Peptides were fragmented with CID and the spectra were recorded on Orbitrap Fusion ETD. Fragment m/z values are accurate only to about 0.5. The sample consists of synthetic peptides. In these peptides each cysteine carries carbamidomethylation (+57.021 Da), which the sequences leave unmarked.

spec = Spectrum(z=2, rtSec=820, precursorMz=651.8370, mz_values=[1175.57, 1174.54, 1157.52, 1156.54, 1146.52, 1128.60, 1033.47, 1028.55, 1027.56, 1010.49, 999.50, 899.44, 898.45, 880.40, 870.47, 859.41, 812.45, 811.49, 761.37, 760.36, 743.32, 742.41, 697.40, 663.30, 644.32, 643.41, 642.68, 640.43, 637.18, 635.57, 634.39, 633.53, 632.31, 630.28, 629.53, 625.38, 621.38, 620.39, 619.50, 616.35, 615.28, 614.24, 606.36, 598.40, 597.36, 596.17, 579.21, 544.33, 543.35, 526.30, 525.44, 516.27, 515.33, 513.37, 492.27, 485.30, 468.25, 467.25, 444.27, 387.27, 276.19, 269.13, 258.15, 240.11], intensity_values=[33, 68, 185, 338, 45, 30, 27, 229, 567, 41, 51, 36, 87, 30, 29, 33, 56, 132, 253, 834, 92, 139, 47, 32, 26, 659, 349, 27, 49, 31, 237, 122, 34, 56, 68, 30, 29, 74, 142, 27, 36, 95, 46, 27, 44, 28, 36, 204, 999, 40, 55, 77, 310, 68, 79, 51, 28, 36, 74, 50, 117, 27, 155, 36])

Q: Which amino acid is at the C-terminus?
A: Lysine, K.

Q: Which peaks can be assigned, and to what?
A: y2 +EK (276.19), y4 +SE (492.27), y5 +N (606.36), y6 +G (663.30), y7 +P (760.36), y8 +V (859.41), y10 +SS (1033.47), y11 +I (1146.52), b4 (444.27), b5 +V (543.35), b6 +P (640.43), b7 +G (697.40), b8 +N (811.49), b9 +S (898.45), b10 +E (1027.56), b11 +E (1156.54), y2-H2O (258.15), y3-H2O (387.27), y7-H2O (742.41), b5-H2O (525.44), b9-H2O (880.40), b10-NH3 (1010.49), a5 (515.33), a9 (870.47), a10 (999.50), p-H2O²⁺ (642.68), b5 M+1 (544.33), y7 M+1 (761.37), b8 M+1 (812.45), b9 M+1 (899.44), b10 M+1 (1028.55), b11 M+1 (1157.52)

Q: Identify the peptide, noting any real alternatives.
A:
- RISSVPGNSEEK	0.99

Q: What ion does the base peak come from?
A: m/z 543.35, ion b5, the first 5 residues (RISSV), charge 1+.

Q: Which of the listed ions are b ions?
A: b4, b5, b6, b7, b8, b9, b10 and b11.

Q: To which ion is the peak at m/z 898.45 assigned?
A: Ion: b9. m/z: 898.45. Corresponds to the first 9 residues (RISSVPGNS), charge 1+.